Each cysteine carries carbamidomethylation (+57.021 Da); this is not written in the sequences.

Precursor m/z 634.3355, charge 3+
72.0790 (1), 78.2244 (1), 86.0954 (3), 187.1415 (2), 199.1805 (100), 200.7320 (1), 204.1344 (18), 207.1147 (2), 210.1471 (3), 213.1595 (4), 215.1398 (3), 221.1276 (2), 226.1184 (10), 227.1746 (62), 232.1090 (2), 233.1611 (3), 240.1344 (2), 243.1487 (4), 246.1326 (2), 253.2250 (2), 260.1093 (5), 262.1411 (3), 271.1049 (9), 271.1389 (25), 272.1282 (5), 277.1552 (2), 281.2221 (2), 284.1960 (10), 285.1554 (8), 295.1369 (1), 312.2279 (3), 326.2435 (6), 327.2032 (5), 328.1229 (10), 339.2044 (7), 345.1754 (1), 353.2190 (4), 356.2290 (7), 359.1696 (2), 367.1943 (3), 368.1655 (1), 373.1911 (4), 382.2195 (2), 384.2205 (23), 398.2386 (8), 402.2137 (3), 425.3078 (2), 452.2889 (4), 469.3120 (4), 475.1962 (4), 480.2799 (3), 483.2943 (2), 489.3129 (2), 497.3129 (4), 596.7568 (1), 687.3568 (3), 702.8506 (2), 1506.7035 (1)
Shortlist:
1. LLGNVLVCVLAHHFGHD (0.75)
Peak assignments: 199.1805 a2 | 227.1746 b2 | 271.1389 int(GNV) | 328.1229 y3 | 284.1960 b3 | 271.1049 y2 | 285.1554 int(LGN) | 398.2386 b4 | 327.2032 int(NVL) | 497.3129 b5 | 213.1595 int(VL) | 373.1911 int(LVC) | 475.1962 y4 | 469.3120 a5 | 86.0954 immonium L/I | 480.2799 b5-NH3 | 312.2279 int(VLV) | 702.8506 y12++ | 72.0790 immonium V

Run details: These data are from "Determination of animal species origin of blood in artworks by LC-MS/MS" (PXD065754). Recorded for this sample: extract: tryptic peptide digest. The proteins had been digested by trypsin. Acquired on timsTOF HT.